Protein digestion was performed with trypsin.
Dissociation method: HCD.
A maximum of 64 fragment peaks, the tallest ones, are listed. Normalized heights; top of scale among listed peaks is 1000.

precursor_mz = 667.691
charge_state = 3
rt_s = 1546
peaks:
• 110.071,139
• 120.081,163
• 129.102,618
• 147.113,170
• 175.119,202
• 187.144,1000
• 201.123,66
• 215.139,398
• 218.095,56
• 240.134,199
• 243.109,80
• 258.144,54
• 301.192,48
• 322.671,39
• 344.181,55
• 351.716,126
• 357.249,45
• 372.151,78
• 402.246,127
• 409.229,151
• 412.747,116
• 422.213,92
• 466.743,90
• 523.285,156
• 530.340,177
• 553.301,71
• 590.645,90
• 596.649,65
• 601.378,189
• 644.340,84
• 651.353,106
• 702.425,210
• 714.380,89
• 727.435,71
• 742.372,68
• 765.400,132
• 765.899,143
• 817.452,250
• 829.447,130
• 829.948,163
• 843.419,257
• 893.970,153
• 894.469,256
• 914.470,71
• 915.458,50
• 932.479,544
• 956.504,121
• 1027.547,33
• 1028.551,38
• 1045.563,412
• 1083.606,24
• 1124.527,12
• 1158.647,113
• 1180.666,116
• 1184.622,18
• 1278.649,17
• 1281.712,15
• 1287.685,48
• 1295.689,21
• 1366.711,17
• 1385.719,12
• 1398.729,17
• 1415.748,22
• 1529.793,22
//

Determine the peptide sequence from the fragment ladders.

Precursor neutral mass is 2000.051 Da (m/z 667.691, charge state 3+).

y fragments, read from the C-terminus, starting with one water and one proton (19.018):
y1 175.119: +156.101 = R
y3 402.246: +227.127 = a gap that fits A + R, or L/I + N, or Q + V (order open)
y4 530.340: +128.094 = K
y5 601.378: +71.038 = A
y6 702.425: +101.047 = T
y7 817.452: +115.027 = D
y8 932.479: +115.027 = D
y9 1045.563: +113.084 = L/I
y10 1158.647: +113.084 = L/I
y11 1287.685: +129.038 = E
y12 1415.748: +128.063 = Q
y13 1529.793: +114.045 = N
From the last y ion up to MH+: 471.27 = a gap of unknown composition

b ions: N-terminus first, starting mass one proton (1.007):
b2 215.139: +214.132 = a gap that fits L/I + T (order open)
b3 344.181: +129.042 = E
b? 714.380: +370.199 = a gap of unknown composition
b? 843.419: +129.039 = E
b? 956.504: +113.085 = L/I
b? 1184.622: +228.118 = a gap that fits D + L/I, or E + V (order open)

The complement of y 1529.793 lies 128.09 from b 344.181: K

These steps get as far as {214.132}EKNQELLDDTAK{227.127}R, leaving the gaps open. Each L may be isoleucine.

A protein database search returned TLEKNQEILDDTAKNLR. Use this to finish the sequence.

The gap of 214.132 is TL, calculated 214.132.
The gap of 227.127 is NL, calculated 227.127.
Its calculated mass is 2000.054 Da, and the precursor gives 2000.051.

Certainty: 0.99
Ions assigned: y1 175.119, y3 402.246, y4 530.340, y5 601.378, y5++ 301.192, y6 702.425, y6++ 351.716, y7 817.452, y7++ 409.229, y8 932.479, y8++ 466.743, y9 1045.563, y9++ 523.285, y10 1158.647, y11 1287.685, y12 1415.748, y13 1529.793, y13++ 765.400, y14++ 829.447, y14+++ 553.301, y15++ 893.970, b2 215.139, b3 344.181, b6 714.380, b7 843.419, b7++ 422.213, b8 956.504, b10 1184.622, y8-H2O 914.470, y8-NH3 915.458, y9-H2O 1027.547, y12-NH3 1398.729, a2 187.144, int. EK-H2O 240.134, int. NQ 243.109, int. EK 258.144, int. NQE 372.151, y13++ M+1 765.899, y14++ M+1 829.948, y15++ M+1 894.469, y9-H2O M+1 1028.551